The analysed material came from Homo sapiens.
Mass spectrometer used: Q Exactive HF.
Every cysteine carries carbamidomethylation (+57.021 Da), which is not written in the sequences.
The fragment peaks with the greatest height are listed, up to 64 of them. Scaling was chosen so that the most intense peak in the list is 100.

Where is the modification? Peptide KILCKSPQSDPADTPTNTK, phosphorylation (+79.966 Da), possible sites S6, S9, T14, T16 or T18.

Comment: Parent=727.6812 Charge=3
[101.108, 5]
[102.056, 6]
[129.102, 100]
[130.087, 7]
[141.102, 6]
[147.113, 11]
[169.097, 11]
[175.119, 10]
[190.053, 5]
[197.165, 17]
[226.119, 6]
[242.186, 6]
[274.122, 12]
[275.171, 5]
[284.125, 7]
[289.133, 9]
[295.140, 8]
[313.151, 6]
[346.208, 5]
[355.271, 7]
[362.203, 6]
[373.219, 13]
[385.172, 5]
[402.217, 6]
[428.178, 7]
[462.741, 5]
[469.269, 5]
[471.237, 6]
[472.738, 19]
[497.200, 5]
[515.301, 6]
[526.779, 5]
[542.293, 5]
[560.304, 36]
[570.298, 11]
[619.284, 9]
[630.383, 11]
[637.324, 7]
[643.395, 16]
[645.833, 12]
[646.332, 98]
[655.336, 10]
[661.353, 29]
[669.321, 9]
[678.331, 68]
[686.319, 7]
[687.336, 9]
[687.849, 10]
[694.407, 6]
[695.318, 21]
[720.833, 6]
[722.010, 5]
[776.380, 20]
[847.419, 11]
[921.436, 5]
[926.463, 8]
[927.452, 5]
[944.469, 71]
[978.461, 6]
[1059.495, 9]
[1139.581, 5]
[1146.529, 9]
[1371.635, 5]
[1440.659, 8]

Modification site S6, peptide KILCKS(ph)PQSDPADTPTNTK. S6 fits y13++ at 686.319, y11+ at 1146.529 and y13+ at 1371.635; the alternative, S9, fails to. The signal assigned to y6+ at 661.353, y7+ at 776.380 and y9+ at 944.469 is compatible with S6 and not with T14. Looking at y5+ at 560.304, y6+ at 661.353 and y9+ at 944.469, the match is with S6, not with T16.

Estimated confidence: 99%
Fragment matches: y1+ (147.113) | y3+ (362.203) | y5+ (560.304) | y6+ (661.353) | y7+ (776.380) | y8+ (847.419) | y9+ (944.469) | y9++ (472.738) | y10+ (1059.495) | y11+ (1146.529) | y13+ (1371.635) | y13++ (686.319) | b2+ (242.186) | b3+ (355.271) | b4+ (515.301) | b5+ (643.395) | b10++ (619.284) | y1-H2O+ (129.102) | y1-NH3+ (130.087) | y5-H2O+ (542.293) | y9-H2O+ (926.463) | y14-H3PO4+ (1440.659) | y14-H3PO4++ (720.833) | y17-H3PO4++ (921.436) | b8-H3PO4++ (469.269) | b10-H3PO4+ (1139.581) | b10-H3PO4++ (570.298) | a1+ (101.108) | prec-NH3+++ (722.010) | int(DPA) (284.125) | int(PQS-H2O) (295.140) | int(PQS) (313.151) | int(PADT) (385.172) | int(LCK) (402.217) | int(PQSD) (428.178) | y9-H2O+ isotope (927.452)